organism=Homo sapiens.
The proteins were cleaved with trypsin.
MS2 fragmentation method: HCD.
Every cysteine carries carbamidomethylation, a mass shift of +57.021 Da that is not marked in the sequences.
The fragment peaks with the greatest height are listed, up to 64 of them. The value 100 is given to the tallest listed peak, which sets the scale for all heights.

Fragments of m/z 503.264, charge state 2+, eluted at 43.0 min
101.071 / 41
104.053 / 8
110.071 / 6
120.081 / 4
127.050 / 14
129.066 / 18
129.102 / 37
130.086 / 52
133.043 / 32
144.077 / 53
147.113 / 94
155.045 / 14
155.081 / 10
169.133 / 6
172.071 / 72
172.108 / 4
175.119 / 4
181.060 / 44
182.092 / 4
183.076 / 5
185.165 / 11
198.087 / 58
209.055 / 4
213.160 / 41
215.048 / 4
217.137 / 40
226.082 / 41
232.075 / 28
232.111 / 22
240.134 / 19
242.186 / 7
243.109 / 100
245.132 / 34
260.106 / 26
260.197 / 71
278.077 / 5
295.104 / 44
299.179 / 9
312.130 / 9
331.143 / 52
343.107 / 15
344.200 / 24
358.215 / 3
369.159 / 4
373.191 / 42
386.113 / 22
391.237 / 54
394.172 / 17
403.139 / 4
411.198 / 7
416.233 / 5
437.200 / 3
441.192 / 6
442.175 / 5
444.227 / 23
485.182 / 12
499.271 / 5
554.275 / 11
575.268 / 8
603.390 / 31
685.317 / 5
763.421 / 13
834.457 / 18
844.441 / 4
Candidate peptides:
  (+43.01)-QACVLMIK [99%]
Mods: carbamylation on the N-terminus | Molecular formula: C42H76N12O12S2 | Calculated mass: 1004.5147 Da | Bonds covered: 6 of 7 | Source protein: Myosin-9 (MYH9, P35579) | Location: 738-745 | Precursor neutral mass: 1004.513 Da
Ions assigned:
101.071 / 41 "immonium Q"
104.053 / 8 "immonium M"
110.071 / 6 "?"
120.081 / 4 "?"
127.050 / 14 "?"
129.066 / 18 "?"
129.102 / 37 "y1-H2O"
130.086 / 52 "y1-NH3"
133.043 / 32 "immonium C(cam)"
144.077 / 53 "a1"
147.113 / 94 "y1"
155.045 / 14 "?"
155.081 / 10 "?"
169.133 / 6 "?"
172.071 / 72 "b1"
172.108 / 4 "?"
175.119 / 4 "?"
181.060 / 44 "?"
182.092 / 4 "?"
183.076 / 5 "?"
185.165 / 11 "internal VL-CO"
198.087 / 58 "?"
209.055 / 4 "?"
213.160 / 41 "internal VL"
215.048 / 4 "?"
217.137 / 40 "internal LM-CO"
226.082 / 41 "b2-NH3"
232.075 / 28 "internal AC"
232.111 / 22 "internal CV-CO"
240.134 / 19 "?"
242.186 / 7 "y2-H2O"
243.109 / 100 "b2"
245.132 / 34 "internal LM"
260.106 / 26 "internal CV"
260.197 / 71 "y2"
278.077 / 5 "?"
295.104 / 44 "?"
299.179 / 9 "?"
312.130 / 9 "?"
331.143 / 52 "internal ACV"
343.107 / 15 "?"
344.200 / 24 "internal VLM"
358.215 / 3 "internal LMI"
369.159 / 4 "?"
373.191 / 42 "internal CVL"
386.113 / 22 "b3-NH3"
391.237 / 54 "y3"
394.172 / 17 "?"
403.139 / 4 "b3"
411.198 / 7 "?"
416.233 / 5 "?"
437.200 / 3 "?"
441.192 / 6 "?"
442.175 / 5 "?"
444.227 / 23 "internal ACVL"
485.182 / 12 "b4-NH3"
499.271 / 5 "?"
554.275 / 11 "?"
575.268 / 8 "?"
603.390 / 31 "y5"
685.317 / 5 "?"
763.421 / 13 "y6"
834.457 / 18 "y7"
844.441 / 4 "?"